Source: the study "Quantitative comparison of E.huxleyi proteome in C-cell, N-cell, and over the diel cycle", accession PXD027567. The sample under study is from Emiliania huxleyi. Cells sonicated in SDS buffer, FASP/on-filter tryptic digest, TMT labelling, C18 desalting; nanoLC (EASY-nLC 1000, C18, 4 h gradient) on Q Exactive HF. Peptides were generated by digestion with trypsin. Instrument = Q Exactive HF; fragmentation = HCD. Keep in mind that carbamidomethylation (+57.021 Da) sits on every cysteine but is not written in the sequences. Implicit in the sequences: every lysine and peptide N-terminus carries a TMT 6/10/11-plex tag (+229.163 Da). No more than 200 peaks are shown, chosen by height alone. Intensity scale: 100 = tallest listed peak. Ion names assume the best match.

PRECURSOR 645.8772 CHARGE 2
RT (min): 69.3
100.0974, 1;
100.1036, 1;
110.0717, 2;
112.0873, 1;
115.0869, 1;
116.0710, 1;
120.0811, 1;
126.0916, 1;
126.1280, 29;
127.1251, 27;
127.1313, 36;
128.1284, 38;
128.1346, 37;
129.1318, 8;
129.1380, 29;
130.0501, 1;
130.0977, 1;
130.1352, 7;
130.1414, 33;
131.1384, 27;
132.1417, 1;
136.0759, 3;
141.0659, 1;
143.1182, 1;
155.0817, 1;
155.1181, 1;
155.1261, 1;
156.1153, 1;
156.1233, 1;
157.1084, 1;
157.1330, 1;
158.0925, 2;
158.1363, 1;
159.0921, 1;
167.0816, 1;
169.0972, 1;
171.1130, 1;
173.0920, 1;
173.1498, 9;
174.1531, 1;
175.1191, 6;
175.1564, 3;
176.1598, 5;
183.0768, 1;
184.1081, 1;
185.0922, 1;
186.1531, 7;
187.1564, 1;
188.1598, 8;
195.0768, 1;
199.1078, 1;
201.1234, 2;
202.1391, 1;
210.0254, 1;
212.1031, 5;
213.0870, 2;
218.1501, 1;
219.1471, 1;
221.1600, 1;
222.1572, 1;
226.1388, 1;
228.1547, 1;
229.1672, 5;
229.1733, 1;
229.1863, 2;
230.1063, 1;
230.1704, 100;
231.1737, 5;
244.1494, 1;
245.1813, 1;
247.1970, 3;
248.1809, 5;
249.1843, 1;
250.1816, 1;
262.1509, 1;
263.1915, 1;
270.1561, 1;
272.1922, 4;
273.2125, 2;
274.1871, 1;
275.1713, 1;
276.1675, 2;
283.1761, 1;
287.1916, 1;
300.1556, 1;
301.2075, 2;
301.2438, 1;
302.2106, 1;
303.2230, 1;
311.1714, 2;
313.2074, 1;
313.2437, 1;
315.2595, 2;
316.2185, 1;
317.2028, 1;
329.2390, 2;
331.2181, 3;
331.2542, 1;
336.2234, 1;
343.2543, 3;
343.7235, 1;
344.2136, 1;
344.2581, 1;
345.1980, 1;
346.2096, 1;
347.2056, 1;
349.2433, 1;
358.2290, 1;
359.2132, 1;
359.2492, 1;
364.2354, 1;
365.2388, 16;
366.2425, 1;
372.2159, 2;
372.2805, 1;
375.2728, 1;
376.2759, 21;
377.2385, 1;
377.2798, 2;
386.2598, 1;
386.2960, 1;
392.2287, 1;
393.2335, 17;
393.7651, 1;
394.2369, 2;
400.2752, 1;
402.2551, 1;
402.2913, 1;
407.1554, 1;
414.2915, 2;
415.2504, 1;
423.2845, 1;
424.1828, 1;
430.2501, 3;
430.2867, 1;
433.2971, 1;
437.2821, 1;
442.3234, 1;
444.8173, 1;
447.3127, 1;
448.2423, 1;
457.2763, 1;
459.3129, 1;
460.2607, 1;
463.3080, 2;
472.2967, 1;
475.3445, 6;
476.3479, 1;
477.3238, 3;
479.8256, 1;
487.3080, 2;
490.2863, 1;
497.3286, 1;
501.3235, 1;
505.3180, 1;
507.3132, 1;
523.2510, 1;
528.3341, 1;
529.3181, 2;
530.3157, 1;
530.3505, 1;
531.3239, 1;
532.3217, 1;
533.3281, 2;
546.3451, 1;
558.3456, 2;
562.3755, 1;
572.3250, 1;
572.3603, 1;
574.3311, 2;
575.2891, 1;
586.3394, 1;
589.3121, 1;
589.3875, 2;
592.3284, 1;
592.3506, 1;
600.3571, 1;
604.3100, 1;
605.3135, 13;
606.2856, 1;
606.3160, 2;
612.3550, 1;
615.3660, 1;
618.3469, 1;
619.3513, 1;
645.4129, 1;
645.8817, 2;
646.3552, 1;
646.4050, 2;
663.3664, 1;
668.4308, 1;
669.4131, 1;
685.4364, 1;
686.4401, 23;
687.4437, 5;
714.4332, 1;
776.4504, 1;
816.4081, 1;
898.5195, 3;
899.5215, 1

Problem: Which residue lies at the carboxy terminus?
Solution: Lysine (K).

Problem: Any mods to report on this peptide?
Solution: None.

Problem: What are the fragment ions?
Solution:
reporter	126.1280
reporter	127.1251
reporter	127.1313
reporter	128.1284
reporter	128.1346
reporter	129.1318
reporter	129.1380
reporter	130.1352
reporter	130.1414
reporter	131.1384
reporter M+1	132.1417
imm Y	136.0759
whole tag	230.1704
whole tag M+1	231.1737
internal PNV	311.1714
y(4) 2+	343.7235
y(1)-NH3	359.2492
a(1)	365.2388
a(1) M+1	366.2425
y(1)	376.2759
y(1) M+1	377.2798
y(5)-H2O 2+	392.2287
b(1)	393.2335
b(1) M+1	394.2369
internal PDPN	424.1828
y(2)	475.3445
y(2) M+1	476.3479
b(2)	490.2863
internal PDPNV	523.2510
y(3)-NH3	572.3603
y(3)	589.3875
b(3)	605.3135
b(3) M+1	606.3160
p 2+	645.8817
y(4)-H2O	668.4308
y(4)-NH3	669.4131
y(4)	686.4401
y(4) M+1	687.4437
b(5)	816.4081
y(6)	898.5195
y(6) M+1	899.5215

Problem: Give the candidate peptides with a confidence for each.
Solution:
#1 YPDPNVK (confidence 0.95)

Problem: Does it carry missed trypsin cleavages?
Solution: None were missed.

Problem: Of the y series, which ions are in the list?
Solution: y1, y2, y3, y4 and y6.

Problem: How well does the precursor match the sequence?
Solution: The theoretical m/z is 645.8765, which gives an error of +1.0 ppm.

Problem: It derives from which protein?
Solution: 40S ribosomal protein S4 (EHUX00137_LOCUS34872, A0A6U9DIV9), residues 149 to 155 (shared; other genes: 2).